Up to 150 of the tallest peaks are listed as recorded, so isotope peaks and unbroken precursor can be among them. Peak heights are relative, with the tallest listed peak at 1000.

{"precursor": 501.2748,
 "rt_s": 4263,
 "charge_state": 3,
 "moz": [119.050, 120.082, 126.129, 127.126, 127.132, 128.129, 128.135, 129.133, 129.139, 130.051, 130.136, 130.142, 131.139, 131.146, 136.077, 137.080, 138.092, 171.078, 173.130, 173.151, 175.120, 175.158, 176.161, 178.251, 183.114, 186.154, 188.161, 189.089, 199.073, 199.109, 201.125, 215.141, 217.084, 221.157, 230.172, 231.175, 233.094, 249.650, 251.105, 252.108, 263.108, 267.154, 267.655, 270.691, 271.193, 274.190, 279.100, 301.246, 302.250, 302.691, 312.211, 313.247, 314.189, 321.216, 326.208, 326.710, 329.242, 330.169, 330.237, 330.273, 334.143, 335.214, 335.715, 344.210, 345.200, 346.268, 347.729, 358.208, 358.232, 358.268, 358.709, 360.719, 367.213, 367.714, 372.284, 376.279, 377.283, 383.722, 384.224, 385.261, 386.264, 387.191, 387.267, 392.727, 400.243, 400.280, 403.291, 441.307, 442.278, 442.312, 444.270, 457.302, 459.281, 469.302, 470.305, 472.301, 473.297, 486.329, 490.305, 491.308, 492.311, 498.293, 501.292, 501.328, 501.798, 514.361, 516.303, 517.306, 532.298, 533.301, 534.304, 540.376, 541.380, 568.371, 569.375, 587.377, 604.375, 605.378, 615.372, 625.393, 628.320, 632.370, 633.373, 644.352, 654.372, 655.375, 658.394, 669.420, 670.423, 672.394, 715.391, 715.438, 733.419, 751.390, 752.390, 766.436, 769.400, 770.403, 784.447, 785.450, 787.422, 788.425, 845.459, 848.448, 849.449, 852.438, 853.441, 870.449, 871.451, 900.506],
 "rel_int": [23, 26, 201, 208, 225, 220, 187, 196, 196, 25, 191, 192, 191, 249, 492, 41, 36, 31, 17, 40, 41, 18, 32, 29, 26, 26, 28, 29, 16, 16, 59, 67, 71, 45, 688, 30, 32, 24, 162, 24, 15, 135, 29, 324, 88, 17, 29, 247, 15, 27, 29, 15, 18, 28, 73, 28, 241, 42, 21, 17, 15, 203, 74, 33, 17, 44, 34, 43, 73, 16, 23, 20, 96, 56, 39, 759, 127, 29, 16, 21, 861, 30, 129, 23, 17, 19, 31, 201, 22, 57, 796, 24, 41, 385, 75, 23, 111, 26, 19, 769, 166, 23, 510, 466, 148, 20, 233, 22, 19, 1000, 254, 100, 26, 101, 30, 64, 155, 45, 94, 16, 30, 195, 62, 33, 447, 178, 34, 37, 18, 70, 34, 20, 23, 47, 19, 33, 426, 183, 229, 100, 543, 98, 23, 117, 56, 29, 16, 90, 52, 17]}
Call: (+229.16)-VGM(+15.99)VTDYDK(+229.16) (confidence 99%)
Elemental formula: C60[13C]8H110N12[15N]2O21S | Cleavages seen: 8 of 8 | Protein: DNA-directed RNA polymerase subunit alpha (rpoA, B8G1Z4) | Protein's organism: Desulfitobacterium hafniense | Observed mass: 1500.803 Da | Order not shown by the fragments: none
Ion assignments: 376.279: y1, 491.308: y2, 654.372: y3, 769.400: y4, 870.449: y5, 329.242: b1, 386.264: b2, 533.301: b3, 632.370: b4, 733.419: b5, 848.448: b6, 473.297: y2-18, 751.390: y4-18, 852.438: y5-18, 469.302: b3-64, 568.371: b4-64, 669.420: b5-64, 784.447: b6-64, 301.246: a1, 358.268: a2, 604.375: a4, 173.130: internal-VT-28, 183.114: internal-VT-18, 189.089: internal-TD-28, 199.073: internal-TD-18, 201.125: internal-VT, 217.084: internal-TD, 251.105: internal-DY-28, 279.100: internal-DY, 136.077: Y immonium, 230.172: intact tag, 126.129: reporter, 127.126: reporter, 127.132: reporter, 128.129: reporter, 128.135: reporter, 129.133: reporter, 129.139: reporter, 130.136: reporter, 130.142: reporter, 131.139: reporter, 131.146: reporter, 137.080: Y immonium M+1, 231.175: intact tag M+1, 252.108: internal-DY-28 M+1, 302.250: a1 M+1, 377.283: y1 M+1, 387.267: b2 M+1, 470.305: b3-64 M+1, 492.311: y2 M+1, 534.304: b3 M+1, 569.375: b4-64 M+1, 605.378: a4 M+1, 633.373: b4 M+1, 655.375: y3 M+1, 670.423: b5-64 M+1, 752.390: y4-18 M+1, 770.403: y4 M+1, 785.450: b6-64 M+1, 849.449: b6 M+1, 853.441: y5-18 M+1, 871.451: y5 M+1

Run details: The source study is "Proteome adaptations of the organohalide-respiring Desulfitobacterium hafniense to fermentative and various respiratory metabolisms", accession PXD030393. The biological material was derived from Desulfitobacterium hafniense DCB-2. Cell pellets sonicated, SDS-solubilised, FASP digestion with Lys-C/trypsin, TMT10plex labelling, pooled, OFF-Gel fractionation into 12 fractions; nano RP C18 LC on Orbitrap Fusion Lumos, top-speed DDA with HCD. Recorded for this sample: strain: DCB-2; material: cells; extract: OFF-Gel peptide fraction; fraction: 01. The protease here was trypsin. Setup: Orbitrap Fusion Lumos, HCD.